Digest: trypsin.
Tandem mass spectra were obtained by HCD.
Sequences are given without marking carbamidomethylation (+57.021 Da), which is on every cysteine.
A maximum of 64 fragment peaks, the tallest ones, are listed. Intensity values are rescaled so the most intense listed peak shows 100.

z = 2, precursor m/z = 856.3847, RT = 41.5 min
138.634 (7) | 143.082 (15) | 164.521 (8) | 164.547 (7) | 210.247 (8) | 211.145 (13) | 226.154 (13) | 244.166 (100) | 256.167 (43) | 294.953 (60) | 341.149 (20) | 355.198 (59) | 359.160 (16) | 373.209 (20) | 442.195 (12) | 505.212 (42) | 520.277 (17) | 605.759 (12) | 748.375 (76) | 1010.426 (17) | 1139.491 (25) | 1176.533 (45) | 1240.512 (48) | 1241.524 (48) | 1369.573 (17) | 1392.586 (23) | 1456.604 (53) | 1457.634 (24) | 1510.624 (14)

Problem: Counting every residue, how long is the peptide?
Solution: Peptide length = 15 residues.

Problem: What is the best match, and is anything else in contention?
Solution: AAISETEDM[Oxidation]PMFEPK (99%)

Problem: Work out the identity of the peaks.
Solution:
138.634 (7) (unknown) | 143.082 (15) (b2) | 164.521 (8) (unknown) | 164.547 (7) (unknown) | 210.247 (8) (unknown) | 211.145 (13) (unknown) | 226.154 (13) (y2-H2O) | 244.166 (100) (y2) | 256.167 (43) (b3) | 294.953 (60) (unknown) | 341.149 (20) (unknown) | 355.198 (59) (y3-H2O) | 359.160 (16) (unknown) | 373.209 (20) (y3) | 442.195 (12) (unknown) | 505.212 (42) (int(PMFE)) | 520.277 (17) (y4) | 605.759 (12) (unknown) | 748.375 (76) (y6) | 1010.426 (17) (y8) | 1139.491 (25) (y9) | 1176.533 (45) (y10-CH4SO) | 1240.512 (48) (y10) | 1241.524 (48) (y10 13C) | 1369.573 (17) (y11) | 1392.586 (23) (unknown) | 1456.604 (53) (y12) | 1457.634 (24) (unknown) | 1510.624 (14) (unknown)

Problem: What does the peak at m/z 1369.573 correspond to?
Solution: What appears at m/z 1369.573 is y11, namely the last 11 residues (ETEDMPMFEPK), charge 1+.

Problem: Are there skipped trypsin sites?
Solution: No missed cleavages.

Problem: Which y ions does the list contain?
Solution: y2, y3, y4, y6, y8, y9, y10, y11 and y12.